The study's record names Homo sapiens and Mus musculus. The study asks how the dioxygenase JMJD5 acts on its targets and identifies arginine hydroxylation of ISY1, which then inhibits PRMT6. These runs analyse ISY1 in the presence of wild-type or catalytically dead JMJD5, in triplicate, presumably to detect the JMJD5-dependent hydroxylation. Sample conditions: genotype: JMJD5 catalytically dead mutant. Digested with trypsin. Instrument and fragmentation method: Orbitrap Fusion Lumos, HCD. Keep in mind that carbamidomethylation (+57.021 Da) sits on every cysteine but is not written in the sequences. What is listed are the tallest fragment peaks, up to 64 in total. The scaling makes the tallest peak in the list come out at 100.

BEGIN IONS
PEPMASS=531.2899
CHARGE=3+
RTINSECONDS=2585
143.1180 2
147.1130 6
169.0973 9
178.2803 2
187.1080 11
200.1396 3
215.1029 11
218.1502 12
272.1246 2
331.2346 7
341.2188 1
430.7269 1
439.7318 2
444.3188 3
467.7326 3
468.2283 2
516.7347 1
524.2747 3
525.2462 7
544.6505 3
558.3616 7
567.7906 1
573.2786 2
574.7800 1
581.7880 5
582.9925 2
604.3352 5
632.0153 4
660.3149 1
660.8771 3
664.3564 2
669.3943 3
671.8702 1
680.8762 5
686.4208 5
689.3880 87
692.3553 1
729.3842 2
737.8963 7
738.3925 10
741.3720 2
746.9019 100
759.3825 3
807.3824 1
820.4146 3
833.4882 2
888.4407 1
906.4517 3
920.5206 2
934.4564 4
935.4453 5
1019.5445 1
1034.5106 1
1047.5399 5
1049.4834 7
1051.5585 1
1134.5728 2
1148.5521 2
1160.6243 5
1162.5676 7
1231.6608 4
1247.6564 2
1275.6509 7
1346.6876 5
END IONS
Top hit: VDGIRMSFQNLLAK
Reliability: confident, 99%
Calculated monoisotopic mass: 1590.8552 Da
Mass error: -4.6 ppm
Intensity explained: 73%
Protein: AP-3 complex subunit delta-1 (AP3D1, O14617)
Position in protein: 1074-1087
Species: Homo sapiens
Precursor neutral mass: 1590.848 Da
Explained peaks: 147.1130 y1 | 187.1080 a2 | 200.1396 y2-H2O | 215.1029 b2 | 218.1502 y2 | 272.1246 b3 | 331.2346 y3 | 341.2188 int NLL | 444.3188 y4 | 558.3616 y5 | 574.7800 b10^2 | 604.3352 y10^2 | 660.8771 y11^2 | 669.3943 y6-NH3 | 680.8762 y12-NH3^2 | 686.4208 y6 | 689.3880 y12^2 | 737.8963 y13-H2O^2 | 738.3925 y13-NH3^2 | 741.3720 b7-H2O | 746.9019 y13^2 | 759.3825 b7 | 833.4882 y7 | 888.4407 b8-H2O | 906.4517 b8 | 920.5206 y8 | 1034.5106 b9 | 1051.5585 y9 | 1148.5521 b10